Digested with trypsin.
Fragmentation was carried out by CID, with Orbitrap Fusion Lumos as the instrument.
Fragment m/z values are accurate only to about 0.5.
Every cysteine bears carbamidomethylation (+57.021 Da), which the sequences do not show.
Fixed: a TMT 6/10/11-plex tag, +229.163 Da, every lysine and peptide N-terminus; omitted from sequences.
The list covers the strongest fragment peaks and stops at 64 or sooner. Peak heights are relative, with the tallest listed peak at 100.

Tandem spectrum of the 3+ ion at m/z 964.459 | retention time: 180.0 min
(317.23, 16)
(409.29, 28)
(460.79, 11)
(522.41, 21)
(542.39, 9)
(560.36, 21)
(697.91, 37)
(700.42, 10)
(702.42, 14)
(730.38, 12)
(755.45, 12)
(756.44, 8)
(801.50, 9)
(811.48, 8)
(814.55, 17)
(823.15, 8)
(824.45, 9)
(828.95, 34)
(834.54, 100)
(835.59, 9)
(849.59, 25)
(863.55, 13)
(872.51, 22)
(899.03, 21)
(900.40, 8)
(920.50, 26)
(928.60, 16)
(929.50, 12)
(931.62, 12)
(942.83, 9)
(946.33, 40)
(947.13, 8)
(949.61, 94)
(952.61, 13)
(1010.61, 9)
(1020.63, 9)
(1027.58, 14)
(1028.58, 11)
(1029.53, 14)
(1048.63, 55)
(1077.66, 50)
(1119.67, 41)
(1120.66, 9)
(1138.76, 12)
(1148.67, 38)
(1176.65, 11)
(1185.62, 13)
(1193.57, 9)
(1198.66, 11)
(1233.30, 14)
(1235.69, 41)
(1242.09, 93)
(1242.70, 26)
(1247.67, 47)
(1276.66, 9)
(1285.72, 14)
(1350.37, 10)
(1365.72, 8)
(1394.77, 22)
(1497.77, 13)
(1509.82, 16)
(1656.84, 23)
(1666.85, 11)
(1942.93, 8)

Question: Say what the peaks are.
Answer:
834.54  y7
949.61  y8
1242.09  b21^2
1048.63  b8
1077.66  y9
1247.67  b10
1119.67  b9
1235.69  y11
1148.67  y10
697.91  b11^2
828.95  b13^2
409.29  y3
920.50  b7
849.59  b6
1656.84  b13
1394.77  b11
872.51  b14^2
522.41  y4
560.36  b9^2
899.03  b15-H2O^2
317.23  b1
1509.82  b12
702.42  b5
1029.53  b17^2
1285.72  b22^2
1233.30  b21-H2O^2
1185.62  b20^2
1497.77  y13
863.55  b14-H2O^2
755.45  b12^2
931.62  y8-H2O
460.79  b7^2
1176.65  b20-H2O^2
1350.37  b23-H2O^2
1276.66  b22-H2O^2
1020.63  a8 or b17-H2O^2
542.39  b4
1120.66  b9 isotope
835.59  y7 isotope
1942.93  b16
1365.72  y12-NH3
823.15  y14^2

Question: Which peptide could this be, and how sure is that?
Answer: SPGACFAQAQFDFSAQDPSQLSFR
P(correct): 99%
Alternatives: -

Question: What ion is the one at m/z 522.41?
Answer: The m/z 522.41 peak is y4, meaning the last 4 residues (LSFR), charge 1+.

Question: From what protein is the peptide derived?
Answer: GRB2-related adapter protein (GRAP, Q13588), residues 157 to 180.